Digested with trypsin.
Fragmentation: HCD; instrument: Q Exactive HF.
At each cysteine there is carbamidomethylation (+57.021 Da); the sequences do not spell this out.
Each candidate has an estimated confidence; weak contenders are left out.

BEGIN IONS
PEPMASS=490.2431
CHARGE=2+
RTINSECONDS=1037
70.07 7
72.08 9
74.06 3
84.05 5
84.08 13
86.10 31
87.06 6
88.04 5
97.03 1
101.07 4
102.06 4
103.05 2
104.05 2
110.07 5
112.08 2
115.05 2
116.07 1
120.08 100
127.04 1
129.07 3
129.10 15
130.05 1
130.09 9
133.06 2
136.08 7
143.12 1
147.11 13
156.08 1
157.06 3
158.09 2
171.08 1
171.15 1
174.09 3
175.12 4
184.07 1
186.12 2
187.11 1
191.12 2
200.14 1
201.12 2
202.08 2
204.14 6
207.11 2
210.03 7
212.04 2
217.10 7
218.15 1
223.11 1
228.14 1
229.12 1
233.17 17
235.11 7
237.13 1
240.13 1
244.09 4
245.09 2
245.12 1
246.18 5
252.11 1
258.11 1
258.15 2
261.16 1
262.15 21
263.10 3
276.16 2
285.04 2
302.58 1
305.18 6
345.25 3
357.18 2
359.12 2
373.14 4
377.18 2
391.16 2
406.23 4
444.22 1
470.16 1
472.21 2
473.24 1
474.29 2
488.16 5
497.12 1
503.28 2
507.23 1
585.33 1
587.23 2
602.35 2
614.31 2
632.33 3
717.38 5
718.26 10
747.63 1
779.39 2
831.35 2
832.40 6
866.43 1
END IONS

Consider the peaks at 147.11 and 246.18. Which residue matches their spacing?
The match is valine (V): gap 99.07, residue mass 99.07.

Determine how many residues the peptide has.
It contains 8 residues.

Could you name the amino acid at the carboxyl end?
K (lysine).

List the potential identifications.
FDDQEVVK
Assignment confidence: 99%
Other candidates: nothing close

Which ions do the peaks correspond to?
imm. F = 120.08, y1-H2O = 129.10, y1 = 147.11, imm. K-NH3 = 84.08, imm. V = 72.08, y1-NH3 = 130.09, a2 = 235.11, y7 = 832.40, int. DDQE = 488.16, y6 = 717.38, imm. D = 88.04, imm. E-H2O = 84.05, y2 = 246.18, int. DQE = 373.14, imm. E = 102.06, imm. Q = 101.07, b2 = 263.10, y3 = 345.25, int. DQEV = 472.21, b2-H2O = 245.09, y5 = 602.35, int. DDQ = 359.12, y4 = 474.29, int. QEV = 357.18, y5-NH3 = 585.33